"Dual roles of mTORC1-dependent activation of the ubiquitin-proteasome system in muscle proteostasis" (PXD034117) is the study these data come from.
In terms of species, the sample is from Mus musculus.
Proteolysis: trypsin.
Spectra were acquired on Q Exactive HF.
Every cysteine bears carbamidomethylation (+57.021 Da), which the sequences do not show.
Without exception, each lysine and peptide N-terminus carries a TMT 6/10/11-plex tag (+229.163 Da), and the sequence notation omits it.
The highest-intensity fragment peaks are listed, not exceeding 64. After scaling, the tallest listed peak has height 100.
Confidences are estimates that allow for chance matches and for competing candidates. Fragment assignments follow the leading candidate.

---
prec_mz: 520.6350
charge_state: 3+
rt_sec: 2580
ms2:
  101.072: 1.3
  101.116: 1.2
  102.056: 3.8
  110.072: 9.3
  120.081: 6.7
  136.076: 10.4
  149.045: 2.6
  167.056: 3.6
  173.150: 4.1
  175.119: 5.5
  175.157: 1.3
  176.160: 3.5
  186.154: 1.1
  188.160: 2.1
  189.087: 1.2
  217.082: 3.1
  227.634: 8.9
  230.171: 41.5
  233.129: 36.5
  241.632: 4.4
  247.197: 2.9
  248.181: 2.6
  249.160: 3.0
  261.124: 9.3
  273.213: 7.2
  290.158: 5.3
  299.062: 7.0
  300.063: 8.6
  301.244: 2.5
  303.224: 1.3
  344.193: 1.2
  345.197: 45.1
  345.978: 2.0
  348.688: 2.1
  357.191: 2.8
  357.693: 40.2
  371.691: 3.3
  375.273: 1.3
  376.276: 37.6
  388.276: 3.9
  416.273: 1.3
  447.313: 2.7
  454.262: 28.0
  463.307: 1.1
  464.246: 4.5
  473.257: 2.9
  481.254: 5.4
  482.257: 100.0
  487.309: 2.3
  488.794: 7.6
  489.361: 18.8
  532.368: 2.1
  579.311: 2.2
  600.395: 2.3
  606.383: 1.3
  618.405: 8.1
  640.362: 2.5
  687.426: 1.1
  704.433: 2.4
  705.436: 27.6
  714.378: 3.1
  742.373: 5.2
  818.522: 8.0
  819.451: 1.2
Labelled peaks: y(1) at 376.276, y(2) at 489.361, y(3) at 618.405, y(4) at 705.436, y(5) at 818.522, b(1) at 345.197, b(2) at 482.257, b(2)++ at 241.632, b(3) at 579.311, b(3)++ at 290.158, b(4) at 742.373, b(4)++ at 371.691, y(3)-H2O at 600.395, y(4)-H2O at 687.426, b(2)-H2O at 464.246, a(2) at 454.262, a(4) at 714.378, int SE-CO at 189.087, int SE at 217.082, int PY-CO at 233.129, int PY at 261.124, imm E at 102.056, imm H at 110.072, imm Y at 136.076, intact tag at 230.171
Top hit: DHPYISEIK
Match probability: 99%
Next best: none found
Modified residues: only the fixed ones; Calculated monoisotopic mass: 1558.8761 Da; Error: +4.5 ppm; Share of listed intensity explained: 72%; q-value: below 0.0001; Protein: N-lysine methyltransferase SMYD2 (Smyd2, Q8R5A0); Protein positions: 419-427; Observed mass: 1558.883 Da